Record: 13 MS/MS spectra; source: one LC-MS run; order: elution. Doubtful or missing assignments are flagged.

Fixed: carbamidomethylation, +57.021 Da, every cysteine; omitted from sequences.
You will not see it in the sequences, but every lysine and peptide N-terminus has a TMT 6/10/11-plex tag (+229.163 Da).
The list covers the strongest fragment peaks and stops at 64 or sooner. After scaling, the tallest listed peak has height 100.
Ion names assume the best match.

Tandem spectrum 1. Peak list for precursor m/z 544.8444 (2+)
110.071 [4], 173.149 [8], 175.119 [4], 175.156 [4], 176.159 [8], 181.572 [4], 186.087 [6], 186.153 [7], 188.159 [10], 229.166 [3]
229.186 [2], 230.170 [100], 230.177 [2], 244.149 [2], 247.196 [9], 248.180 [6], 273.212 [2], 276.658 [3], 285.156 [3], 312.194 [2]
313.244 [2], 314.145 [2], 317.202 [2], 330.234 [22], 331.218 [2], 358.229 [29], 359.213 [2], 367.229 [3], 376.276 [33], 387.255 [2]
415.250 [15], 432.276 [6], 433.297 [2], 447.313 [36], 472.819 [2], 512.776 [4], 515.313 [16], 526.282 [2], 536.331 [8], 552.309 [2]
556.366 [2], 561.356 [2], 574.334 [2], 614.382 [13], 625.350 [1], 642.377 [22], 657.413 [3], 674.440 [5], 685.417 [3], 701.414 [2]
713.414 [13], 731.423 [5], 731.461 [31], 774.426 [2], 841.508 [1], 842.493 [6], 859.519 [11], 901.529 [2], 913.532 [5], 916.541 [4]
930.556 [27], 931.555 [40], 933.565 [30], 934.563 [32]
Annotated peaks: nothing assigned
Match: not identified

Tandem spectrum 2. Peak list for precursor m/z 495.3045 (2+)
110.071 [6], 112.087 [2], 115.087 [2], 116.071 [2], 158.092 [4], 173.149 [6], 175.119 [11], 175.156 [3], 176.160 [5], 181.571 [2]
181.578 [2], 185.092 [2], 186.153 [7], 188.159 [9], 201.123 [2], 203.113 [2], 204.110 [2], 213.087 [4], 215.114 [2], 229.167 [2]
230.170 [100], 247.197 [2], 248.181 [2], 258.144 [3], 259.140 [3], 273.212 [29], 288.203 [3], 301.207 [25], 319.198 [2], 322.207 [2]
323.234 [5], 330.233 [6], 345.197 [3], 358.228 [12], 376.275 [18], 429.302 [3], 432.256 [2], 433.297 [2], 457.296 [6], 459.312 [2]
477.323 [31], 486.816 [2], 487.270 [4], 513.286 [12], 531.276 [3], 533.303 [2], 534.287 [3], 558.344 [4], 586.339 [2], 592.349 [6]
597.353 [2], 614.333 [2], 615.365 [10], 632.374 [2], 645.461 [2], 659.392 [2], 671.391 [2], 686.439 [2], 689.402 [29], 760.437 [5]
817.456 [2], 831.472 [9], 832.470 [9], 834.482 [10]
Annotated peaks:
230.170	cleaved tag
358.228	b1
175.119	y1
615.365	b4
457.296	b2
330.233	a1
558.344	b3
158.092	y1-NH3
259.140	y2-NH3
429.302	a2
432.256	y4
533.303	y5
632.374	y6
597.353	b4-H2O
112.087	Imm-R-NH3
Match: QVTGVTR [70%]

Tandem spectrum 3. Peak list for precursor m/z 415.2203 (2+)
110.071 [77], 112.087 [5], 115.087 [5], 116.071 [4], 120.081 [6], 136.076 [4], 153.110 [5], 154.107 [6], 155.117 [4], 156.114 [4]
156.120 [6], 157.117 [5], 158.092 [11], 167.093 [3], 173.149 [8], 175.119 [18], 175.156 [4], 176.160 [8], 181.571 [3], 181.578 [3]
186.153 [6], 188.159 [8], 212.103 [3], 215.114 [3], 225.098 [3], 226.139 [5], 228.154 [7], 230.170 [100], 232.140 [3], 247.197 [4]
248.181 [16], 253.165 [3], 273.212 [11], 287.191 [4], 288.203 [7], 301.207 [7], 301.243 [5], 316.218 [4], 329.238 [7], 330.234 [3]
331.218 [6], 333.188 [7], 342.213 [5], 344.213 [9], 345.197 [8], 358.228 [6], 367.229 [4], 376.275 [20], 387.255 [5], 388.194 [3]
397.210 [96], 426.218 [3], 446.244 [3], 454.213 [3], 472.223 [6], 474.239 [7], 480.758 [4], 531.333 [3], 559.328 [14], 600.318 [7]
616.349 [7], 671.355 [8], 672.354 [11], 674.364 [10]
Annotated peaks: nothing assigned
Match: unknown

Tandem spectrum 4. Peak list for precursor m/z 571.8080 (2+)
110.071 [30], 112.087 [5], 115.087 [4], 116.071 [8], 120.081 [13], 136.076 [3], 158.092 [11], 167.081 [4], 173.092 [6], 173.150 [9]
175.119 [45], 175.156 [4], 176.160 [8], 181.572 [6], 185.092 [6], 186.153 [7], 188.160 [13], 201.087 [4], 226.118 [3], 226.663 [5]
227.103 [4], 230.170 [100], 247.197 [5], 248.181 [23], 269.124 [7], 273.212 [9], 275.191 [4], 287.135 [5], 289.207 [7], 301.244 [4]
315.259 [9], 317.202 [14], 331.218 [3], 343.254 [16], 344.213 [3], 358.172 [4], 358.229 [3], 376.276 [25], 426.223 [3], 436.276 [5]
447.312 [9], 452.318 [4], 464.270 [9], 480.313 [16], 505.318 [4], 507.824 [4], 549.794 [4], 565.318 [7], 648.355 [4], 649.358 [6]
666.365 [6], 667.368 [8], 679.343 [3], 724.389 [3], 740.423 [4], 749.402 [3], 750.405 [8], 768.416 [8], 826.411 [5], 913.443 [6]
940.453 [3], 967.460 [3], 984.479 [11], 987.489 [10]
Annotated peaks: nothing assigned
Match: no peptide assigned

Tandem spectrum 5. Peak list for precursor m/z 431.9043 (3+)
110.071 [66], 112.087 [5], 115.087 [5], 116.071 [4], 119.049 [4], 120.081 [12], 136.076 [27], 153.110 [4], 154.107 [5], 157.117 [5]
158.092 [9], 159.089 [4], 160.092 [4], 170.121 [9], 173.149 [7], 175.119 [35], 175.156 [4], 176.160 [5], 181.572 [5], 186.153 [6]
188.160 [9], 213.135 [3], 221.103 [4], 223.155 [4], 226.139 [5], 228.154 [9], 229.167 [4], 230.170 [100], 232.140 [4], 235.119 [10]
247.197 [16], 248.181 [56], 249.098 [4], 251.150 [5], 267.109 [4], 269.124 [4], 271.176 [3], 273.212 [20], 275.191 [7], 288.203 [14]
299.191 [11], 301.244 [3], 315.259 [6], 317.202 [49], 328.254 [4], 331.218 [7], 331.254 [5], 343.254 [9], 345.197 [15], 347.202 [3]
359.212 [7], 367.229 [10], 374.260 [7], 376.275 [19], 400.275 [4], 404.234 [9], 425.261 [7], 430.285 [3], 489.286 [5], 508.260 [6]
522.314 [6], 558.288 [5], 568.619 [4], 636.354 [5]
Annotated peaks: nothing assigned
Match: unassigned

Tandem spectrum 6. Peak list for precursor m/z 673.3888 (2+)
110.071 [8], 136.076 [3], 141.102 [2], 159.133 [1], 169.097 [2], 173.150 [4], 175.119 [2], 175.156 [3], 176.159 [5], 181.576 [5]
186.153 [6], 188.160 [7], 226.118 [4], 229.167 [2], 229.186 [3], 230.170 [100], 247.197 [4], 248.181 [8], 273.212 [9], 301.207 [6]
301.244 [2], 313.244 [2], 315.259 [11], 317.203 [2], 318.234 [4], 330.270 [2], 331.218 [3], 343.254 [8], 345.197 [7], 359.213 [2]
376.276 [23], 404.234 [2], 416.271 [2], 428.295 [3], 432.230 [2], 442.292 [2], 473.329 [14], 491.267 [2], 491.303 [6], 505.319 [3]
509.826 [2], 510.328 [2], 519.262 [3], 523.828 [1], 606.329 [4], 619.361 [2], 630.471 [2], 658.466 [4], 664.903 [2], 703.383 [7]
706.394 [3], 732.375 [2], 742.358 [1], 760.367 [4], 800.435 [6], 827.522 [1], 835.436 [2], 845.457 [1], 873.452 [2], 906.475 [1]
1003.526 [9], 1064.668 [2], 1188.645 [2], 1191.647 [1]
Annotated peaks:
230.170	cleaved tag
376.276	y1
315.259	a1
1003.526	y7
343.254	b1
706.394	y4
505.319	y2
619.361	y3
835.436	y5
906.475	y6
Match: LPAESNEK [95%]
Error: -1.8 ppm; Source protein: Oxysterol-binding protein 1 (Osbp, Q3B7Z2); Location: 245-252; Order not shown by the fragments: none

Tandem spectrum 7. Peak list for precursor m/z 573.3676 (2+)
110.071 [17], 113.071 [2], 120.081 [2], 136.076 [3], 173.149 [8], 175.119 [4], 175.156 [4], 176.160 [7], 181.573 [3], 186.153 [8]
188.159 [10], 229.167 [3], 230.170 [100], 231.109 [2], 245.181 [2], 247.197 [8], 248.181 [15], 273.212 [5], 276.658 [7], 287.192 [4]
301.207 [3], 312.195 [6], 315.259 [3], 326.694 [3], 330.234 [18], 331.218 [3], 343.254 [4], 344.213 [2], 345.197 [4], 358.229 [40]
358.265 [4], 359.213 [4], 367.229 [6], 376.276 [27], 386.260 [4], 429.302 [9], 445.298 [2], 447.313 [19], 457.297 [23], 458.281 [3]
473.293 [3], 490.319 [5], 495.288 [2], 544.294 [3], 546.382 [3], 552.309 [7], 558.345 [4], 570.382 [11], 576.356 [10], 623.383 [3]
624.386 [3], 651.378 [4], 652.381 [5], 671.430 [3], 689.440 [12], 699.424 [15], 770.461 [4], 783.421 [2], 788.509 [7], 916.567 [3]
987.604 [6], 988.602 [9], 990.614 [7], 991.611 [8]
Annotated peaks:
230.170	cleaved tag
376.276	y1
447.313	y2
699.424	b5
570.382	b4
576.356	y3
429.302	y2-H2O
358.265	y1-H2O
558.345	y3-H2O
287.192	b1
770.461	b6
671.430	a5
Match: GLAVEAK [15%]; GALVEAK [10%]

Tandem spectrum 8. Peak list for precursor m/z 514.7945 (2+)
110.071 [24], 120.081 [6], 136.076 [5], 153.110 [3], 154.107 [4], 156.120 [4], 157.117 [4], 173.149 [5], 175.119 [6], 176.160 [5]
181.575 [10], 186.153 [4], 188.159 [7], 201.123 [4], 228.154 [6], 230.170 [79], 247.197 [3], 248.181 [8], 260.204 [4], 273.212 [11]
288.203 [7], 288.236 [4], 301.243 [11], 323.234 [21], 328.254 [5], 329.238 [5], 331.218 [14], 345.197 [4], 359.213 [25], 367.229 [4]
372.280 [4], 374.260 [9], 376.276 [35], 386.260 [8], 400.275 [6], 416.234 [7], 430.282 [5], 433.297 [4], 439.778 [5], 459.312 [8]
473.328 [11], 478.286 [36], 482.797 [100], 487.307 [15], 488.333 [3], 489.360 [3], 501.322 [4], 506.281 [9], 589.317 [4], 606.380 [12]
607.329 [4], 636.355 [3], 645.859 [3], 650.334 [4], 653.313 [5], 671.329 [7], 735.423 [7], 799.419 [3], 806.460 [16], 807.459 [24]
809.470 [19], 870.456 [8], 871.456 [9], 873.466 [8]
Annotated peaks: nothing assigned
Match: no reliable match

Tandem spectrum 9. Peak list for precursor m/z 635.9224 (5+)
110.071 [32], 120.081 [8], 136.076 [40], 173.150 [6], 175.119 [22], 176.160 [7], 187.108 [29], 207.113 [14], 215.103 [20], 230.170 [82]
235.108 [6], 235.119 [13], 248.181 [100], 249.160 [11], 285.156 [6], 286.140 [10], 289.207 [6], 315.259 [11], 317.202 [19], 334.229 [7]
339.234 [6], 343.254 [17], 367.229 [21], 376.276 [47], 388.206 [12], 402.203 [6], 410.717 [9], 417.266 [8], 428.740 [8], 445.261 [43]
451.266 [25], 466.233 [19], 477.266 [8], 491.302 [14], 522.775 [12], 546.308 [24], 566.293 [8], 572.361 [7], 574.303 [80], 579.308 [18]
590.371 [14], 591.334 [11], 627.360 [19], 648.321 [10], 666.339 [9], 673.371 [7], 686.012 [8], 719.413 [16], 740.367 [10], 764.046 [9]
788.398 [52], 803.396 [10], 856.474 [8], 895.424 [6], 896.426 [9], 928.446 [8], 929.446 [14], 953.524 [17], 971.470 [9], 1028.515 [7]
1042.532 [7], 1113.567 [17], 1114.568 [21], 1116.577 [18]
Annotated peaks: nothing assigned
Match: no confident match

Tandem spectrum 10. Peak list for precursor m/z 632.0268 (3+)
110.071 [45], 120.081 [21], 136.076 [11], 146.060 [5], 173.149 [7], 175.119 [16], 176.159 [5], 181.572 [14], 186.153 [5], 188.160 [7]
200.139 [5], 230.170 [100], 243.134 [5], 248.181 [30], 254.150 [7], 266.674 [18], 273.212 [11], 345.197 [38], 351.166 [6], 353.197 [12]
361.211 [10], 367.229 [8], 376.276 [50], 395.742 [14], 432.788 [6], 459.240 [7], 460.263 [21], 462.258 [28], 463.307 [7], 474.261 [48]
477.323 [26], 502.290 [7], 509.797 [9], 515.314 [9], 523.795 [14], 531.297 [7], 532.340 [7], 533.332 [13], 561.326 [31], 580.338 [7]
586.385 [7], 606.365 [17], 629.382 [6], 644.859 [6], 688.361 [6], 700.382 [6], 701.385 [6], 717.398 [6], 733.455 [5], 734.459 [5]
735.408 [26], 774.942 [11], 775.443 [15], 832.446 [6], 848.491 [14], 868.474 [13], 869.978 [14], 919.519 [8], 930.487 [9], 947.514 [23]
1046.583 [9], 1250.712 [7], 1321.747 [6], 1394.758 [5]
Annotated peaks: nothing assigned
Match: no confident match

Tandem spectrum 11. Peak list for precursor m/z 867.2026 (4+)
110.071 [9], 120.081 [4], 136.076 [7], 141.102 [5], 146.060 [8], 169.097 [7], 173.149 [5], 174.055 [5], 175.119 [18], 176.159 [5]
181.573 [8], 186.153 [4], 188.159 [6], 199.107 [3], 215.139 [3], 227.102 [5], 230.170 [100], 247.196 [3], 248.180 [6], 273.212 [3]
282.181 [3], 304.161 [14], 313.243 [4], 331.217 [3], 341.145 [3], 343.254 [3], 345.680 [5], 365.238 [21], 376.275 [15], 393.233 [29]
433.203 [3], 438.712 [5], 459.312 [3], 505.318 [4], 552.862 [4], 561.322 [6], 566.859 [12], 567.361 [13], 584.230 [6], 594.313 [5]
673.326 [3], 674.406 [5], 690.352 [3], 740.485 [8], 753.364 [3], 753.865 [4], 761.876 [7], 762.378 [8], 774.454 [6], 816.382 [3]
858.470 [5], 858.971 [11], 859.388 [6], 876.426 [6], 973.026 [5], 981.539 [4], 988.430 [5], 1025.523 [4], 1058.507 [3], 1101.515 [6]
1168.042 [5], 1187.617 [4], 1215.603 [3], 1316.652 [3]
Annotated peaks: nothing assigned
Match: not identified

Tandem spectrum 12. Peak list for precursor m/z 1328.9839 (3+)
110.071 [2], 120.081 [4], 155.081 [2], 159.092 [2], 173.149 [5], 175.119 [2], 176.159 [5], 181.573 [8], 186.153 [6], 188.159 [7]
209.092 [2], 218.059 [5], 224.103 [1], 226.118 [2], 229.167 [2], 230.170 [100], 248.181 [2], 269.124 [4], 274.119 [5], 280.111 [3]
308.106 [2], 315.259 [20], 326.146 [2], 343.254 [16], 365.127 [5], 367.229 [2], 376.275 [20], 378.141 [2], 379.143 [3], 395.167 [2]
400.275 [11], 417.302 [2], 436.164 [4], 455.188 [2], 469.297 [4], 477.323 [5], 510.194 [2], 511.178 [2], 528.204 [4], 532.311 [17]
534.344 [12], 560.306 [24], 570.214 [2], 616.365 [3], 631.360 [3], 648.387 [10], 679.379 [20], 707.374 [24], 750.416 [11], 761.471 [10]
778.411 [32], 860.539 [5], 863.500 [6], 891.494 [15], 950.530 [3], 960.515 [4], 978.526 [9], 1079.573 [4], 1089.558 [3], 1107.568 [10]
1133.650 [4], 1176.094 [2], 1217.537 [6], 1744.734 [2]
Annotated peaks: nothing assigned
Match: unidentified

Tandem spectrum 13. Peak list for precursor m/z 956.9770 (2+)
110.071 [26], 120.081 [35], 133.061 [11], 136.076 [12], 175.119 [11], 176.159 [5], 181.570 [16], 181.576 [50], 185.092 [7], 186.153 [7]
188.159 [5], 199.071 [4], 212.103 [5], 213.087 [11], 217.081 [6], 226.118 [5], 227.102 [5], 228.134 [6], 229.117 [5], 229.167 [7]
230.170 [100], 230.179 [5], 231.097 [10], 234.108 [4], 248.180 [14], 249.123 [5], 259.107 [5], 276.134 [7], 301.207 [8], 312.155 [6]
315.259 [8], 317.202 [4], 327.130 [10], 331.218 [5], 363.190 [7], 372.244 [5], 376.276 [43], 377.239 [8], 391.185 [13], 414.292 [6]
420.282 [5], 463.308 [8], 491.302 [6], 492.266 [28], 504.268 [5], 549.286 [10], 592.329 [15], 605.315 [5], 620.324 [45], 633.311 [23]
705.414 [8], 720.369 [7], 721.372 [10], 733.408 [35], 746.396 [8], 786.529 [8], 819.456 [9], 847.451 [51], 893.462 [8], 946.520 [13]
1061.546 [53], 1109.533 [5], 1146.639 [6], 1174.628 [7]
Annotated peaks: nothing assigned
Match: unknown

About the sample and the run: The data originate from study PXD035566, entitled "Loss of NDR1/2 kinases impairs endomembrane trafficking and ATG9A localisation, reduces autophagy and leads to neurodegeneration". Sampled organism(s): Mus musculus. The study asks how loss of the kinases NDR1 and NDR2 in neurons affects brain proteostasis, endocytosis and autophagy. Hippocampi from five neuron-specific Ndr1/2 double knockout mice and five control littermates at postnatal day 20 were TMT 10-plex labelled and analysed for total proteome and phosphoproteome. Only two runs are deposited: one high-pH fraction of the total proteome acquired with two fragmentation methods. Proteins were cut into peptides with trypsin. Spectra from Orbitrap Eclipse, fragmentation method HCD.